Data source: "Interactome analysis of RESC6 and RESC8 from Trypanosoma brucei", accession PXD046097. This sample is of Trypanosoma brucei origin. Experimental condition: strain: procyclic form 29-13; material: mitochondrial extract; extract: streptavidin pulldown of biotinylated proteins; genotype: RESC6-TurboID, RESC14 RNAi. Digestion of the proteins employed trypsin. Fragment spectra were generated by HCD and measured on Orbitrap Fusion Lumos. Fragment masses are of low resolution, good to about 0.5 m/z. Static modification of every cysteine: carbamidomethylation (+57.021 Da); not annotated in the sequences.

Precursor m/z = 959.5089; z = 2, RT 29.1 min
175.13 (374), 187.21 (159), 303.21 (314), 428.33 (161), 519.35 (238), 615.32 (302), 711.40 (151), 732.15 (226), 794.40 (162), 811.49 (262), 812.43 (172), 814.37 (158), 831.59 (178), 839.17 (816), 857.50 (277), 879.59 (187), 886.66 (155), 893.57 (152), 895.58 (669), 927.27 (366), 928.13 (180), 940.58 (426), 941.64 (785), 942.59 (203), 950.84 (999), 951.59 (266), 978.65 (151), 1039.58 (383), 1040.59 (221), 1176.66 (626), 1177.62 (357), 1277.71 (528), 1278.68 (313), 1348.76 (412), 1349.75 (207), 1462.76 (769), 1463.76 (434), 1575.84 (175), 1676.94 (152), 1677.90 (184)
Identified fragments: 950.84 [parent-H2O(2+)], 839.17 [y14(2+)], 1462.76 [y12], 895.58 [y15(2+)], 1176.66 [y9], 1277.71 [y10], 1463.76 [y12 13C], 940.58 [y7], 1348.76 [y11], 1039.58 [y8], 175.13 [y1], 1177.62 [y9 13C], 303.21 [y2], 1278.68 [y10 13C], 811.49 [y6], 519.35 [y4], 732.15 [y12(2+)], 1040.59 [y8 13C], 1349.75 [y11 13C], 879.59 [b8], 1677.90 [y14 13C], 1575.84 [y13], 812.43 [y6 13C], 794.40 [y6-NH3], 428.33 [a4], 886.66 [y15-H2O(2+)], 1676.94 [y14], 978.65 [b9]
Hits:
- KITINATHVEYESEKR (99%)
Matched intensity: 76%; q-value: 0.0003; Protein: Elongation factor TU, putative (Tb10.389.0070, Q388R1); Order taken from the database: Y11-E12, S13-E14